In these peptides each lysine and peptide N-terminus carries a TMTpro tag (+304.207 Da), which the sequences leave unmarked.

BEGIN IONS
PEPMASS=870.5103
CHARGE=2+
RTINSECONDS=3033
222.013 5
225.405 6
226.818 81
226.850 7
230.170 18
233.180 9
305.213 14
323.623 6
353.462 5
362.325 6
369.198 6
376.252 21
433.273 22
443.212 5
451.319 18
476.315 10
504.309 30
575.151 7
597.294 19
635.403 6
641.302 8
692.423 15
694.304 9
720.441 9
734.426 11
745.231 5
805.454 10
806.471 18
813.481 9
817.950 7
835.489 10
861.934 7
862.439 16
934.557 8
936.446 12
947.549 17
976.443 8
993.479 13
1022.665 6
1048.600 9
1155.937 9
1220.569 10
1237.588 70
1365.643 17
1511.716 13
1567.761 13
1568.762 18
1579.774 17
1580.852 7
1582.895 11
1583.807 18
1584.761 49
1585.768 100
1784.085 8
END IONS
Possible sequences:
1. QTSLTVNGPSK	90%
Modifications: only the fixed ones
Chemical formula: C63[13C]14H132N16[15N]4O24
Calculated mass: 1739.0074 Da
Mass error: -0.8 ppm
Bond coverage: 7 of 10
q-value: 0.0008
Protein: Large ribosomal subunit protein uL6 (rplF, Q6MJ27)
Residues the ladder does not order: T2-L4, P9-S10
Peak labels: y1 at 451.319; y3 at 635.403; y4 at 692.423; y5 at 806.471; b1 at 433.273; b4 at 734.426; b5 at 835.489; b6 at 934.557; b7 at 1048.600; intact tag at 305.213
Probable co-eluting peptide: AGAPFGPGANPMHGR/2 at m/z 870.95, with y3 at 369.198; b3 at 504.309; y5 at 597.294; b6 at 805.454; y9 at 936.446; y12 at 1237.588; y14 at 1365.643

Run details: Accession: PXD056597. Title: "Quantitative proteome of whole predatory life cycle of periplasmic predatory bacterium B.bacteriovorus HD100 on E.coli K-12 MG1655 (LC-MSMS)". Species sampled: Bdellovibrio bacteriovorus HD100. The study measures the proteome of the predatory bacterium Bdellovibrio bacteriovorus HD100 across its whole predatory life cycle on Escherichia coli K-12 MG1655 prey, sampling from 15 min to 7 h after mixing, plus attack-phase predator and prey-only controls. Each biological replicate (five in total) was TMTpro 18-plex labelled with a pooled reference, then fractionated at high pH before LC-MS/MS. Conditions of this sample: strain: HD100 and K-12 MG1655; material: cell pellet; genotype: wild type; medium: Ca/HEPES buffer. The protease here was trypsin. The data come from Orbitrap Fusion Lumos.